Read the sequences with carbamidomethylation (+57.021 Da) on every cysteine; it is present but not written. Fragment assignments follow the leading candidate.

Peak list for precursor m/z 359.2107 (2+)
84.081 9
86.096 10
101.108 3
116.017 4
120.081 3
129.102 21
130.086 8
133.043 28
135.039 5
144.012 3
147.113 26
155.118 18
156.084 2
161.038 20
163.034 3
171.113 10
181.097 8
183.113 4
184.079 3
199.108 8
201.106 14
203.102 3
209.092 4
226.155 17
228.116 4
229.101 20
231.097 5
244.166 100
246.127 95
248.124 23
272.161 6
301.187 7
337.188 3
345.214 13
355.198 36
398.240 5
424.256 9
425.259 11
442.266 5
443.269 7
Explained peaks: 147.113 -> y1+; 244.166 -> y2+; 345.214 -> y3+; 272.161 -> b3+; 129.102 -> y1-H2O+; 130.086 -> y1-NH3+; 226.155 -> y2-H2O+; 355.198 -> b4-H2O+; 84.081 -> imm. K-NH3; 101.108 -> imm. K
First choice: TAVTTPK, probable
Modified residues: none | Elemental formula: C31H56N8O11 | Calculated mass: 716.4069 Da | Precursor error: -0.0 ppm | Cleavages seen: 4 of 6 | Order taken from the database: T1-V3

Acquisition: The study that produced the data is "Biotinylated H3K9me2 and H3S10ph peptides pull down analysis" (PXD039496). The sample was taken from Mus musculus. Mouse spermatogonial stem cells were differentiated in vitro for 48 h by co-culture with testicular somatic cells, and lysates were used for pull-down with biotinylated histone H3 peptides. Unmodified H3, H3K9me2 and H3S10ph peptide baits (three replicates each) were compared to identify modification-specific binding proteins. Sample conditions: strain: EGFP-SSC cell line; material: spermatogonial stem cell lysate; treatment: H3S10ph peptide bait; time: 48 h differentiation co-culture; extract: biotin-streptavidin peptide pull-down, on-bead digest. Protein cleavage by trypsin. Tandem mass spectra were obtained on Orbitrap Fusion Lumos. Note that fragments of known charge are reported as if singly charged.